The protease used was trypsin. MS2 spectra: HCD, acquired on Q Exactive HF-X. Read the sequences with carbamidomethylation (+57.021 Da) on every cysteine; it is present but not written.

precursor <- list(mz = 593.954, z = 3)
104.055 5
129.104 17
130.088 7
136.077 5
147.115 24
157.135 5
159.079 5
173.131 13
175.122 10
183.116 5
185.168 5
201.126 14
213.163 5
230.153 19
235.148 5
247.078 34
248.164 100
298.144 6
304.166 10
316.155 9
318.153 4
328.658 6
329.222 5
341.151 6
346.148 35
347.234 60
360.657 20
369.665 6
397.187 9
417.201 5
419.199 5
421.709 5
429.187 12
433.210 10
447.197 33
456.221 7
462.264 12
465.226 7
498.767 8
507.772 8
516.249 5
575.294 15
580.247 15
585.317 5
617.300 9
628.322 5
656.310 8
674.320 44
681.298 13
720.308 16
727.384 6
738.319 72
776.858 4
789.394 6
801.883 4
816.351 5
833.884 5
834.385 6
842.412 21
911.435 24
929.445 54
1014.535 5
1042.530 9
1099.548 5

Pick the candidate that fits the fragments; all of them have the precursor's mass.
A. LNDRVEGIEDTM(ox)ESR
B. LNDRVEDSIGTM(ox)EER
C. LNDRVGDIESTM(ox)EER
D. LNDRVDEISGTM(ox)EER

Option: B; peptide: LNDRVEDSIGTM(ox)EER. b and y ions that find a matching peak: 4 for A, 18 for B, 10 for C and 15 for D.

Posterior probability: 0.99
Explained peaks: {"175.122": "y1", "304.166": "y2", "433.210": "y3", "580.247": "y4", "681.298": "y5", "341.151": "y5^2+", "738.319": "y6", "369.665": "y6^2+", "776.858": "y13^2+", "833.884": "y14^2+", "727.384": "b6", "842.412": "b7", "421.709": "b7^2+", "929.445": "b8", "465.226": "b8^2+", "1042.530": "b9", "1099.548": "b10", "674.320": "b12^2+", "516.249": "y4-CH4SO", "617.300": "y5-CH4SO", "720.308": "y6-H2O", "360.657": "y6-H2O^2+", "834.385": "y7-NH3", "417.201": "y7-H2O^2+", "801.883": "y14-CH4SO^2+", "911.435": "b8-H2O", "456.221": "b8-H2O^2+", "1014.535": "a9", "159.079": "internal GT", "173.131": "internal SI-CO", "183.116": "internal SI-H2O", "201.126": "internal SI", "298.144": "internal DSI-H2O", "316.155": "internal DSI", "419.199": "internal IGTM(ox)", "104.055": "immonium M"}